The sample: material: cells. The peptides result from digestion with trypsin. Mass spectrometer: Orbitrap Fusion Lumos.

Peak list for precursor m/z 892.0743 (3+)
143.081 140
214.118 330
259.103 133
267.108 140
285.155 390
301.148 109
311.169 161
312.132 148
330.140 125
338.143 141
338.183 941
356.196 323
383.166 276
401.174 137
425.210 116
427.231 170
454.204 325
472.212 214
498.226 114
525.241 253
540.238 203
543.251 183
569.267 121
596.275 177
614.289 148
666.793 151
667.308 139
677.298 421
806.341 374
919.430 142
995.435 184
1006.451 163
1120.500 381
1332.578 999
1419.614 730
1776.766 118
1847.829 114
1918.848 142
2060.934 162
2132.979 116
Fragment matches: y2 +YR = 338.183; y4 +SD = 540.238; y5 +H = 677.298; y6 +E = 806.341; y7 +I = 919.430; y8 +S = 1006.451; y9 +N = 1120.500; y11 +PD = 1332.578; y11++ = 666.793; y12 +S = 1419.614; y17 = 1776.766; y18 +A = 1847.829; y19 +A = 1918.848; y20++ +A = 995.435; y21 +A = 2060.934; b4 = 259.103; b5 +A = 330.140; b6 +A = 401.174; b7 +A = 472.212; b8 +A = 543.251; b9 +A = 614.289; b5-H2O = 312.132; b6-H2O = 383.166; b7-H2O = 454.204; b8-H2O = 525.241; b9-H2O = 596.275; b10-H2O = 667.308; internal AA = 143.081; internal AAA = 214.118; internal EH = 267.108; internal AAAA = 285.155; internal SAAA = 301.148
Ranking:
- GGGSAAAAAAAAASGGGVSPDNSIEHSDYR [0.99]
Chemical formula: C108H168N36O44
Error: -0.2 ppm
Share of listed intensity explained: 87%
Measured neutral mass: 2673.201 Da